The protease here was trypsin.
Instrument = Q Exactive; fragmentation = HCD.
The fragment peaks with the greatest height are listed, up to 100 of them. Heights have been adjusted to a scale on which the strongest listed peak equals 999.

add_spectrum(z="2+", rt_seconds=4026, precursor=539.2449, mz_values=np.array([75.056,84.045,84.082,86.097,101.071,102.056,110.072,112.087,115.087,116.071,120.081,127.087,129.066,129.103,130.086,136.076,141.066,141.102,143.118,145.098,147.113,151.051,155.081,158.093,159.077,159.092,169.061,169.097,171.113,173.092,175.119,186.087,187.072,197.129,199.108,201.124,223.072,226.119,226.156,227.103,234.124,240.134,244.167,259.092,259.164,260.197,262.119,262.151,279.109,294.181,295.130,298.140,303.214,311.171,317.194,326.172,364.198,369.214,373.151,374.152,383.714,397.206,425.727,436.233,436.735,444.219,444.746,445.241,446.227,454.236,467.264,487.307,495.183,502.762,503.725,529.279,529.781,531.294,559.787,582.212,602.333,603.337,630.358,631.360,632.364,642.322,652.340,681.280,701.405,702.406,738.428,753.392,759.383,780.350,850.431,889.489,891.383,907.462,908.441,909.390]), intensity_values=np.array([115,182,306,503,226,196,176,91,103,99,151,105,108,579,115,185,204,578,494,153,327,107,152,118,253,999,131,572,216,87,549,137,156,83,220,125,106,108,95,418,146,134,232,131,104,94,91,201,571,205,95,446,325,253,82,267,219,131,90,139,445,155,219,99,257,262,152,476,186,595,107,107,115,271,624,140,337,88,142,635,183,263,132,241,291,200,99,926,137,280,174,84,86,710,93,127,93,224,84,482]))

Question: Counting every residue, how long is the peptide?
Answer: Peptide length = 9 residues.

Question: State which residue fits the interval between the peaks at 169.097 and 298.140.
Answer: Observed 129.043, residue mass 129.043, matched to glutamate (E).

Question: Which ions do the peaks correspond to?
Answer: 175.12 -> y1 +R; 495.18 -> y3 +C[Carbamidomethyl]C[Carbamidomethyl]; 582.21 -> y4 +S; 681.28 -> y5 +V; 780.35 -> y6 +V; 909.39 -> y7 +E; 503.73 -> y8(2+) +P; 169.10 -> b2 +AP; 298.14 -> b3 +E; 397.21 -> b4 +V; 158.09 -> y1-17; 891.38 -> y7-18; 141.10 -> a2; 369.21 -> a4; 326.17 -> PEV internal; 84.05 -> immonium E-18; 102.06 -> immonium E; 112.09 -> immonium R-17

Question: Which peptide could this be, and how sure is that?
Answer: APEVVSC[Carbamidomethyl]C[Carbamidomethyl]R
Confidence: 0.99

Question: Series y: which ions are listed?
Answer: y1, y3, y4, y5, y6, y7 and y8.